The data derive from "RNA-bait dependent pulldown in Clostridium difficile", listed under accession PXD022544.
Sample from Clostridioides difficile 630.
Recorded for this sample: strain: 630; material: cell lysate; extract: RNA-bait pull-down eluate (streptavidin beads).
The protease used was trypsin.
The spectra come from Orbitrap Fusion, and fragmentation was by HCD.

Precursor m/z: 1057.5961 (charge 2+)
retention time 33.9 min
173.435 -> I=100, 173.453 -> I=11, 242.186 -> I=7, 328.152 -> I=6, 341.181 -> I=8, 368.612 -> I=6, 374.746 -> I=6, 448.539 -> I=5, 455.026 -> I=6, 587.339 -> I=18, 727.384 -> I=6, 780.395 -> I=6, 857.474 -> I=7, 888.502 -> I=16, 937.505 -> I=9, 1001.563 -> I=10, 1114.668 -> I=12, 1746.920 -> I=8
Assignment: LKKGETLDDILPEAFAVVR
Reliability: uncertain, 60%
Other contenders: other [uncertain, 40%]
Observed mass: 2113.178 Da
Identified fragments:
173.435 -> I=100 = none, 173.453 -> I=11 = none, 242.186 -> I=7 = b2, 328.152 -> I=6 = none, 341.181 -> I=8 = none, 368.612 -> I=6 = none, 374.746 -> I=6 = none, 448.539 -> I=5 = none, 455.026 -> I=6 = none, 587.339 -> I=18 = none, 727.384 -> I=6 = none, 780.395 -> I=6 = none, 857.474 -> I=7 = none, 888.502 -> I=16 = y8, 937.505 -> I=9 = none, 1001.563 -> I=10 = y9, 1114.668 -> I=12 = y10, 1746.920 -> I=8 = none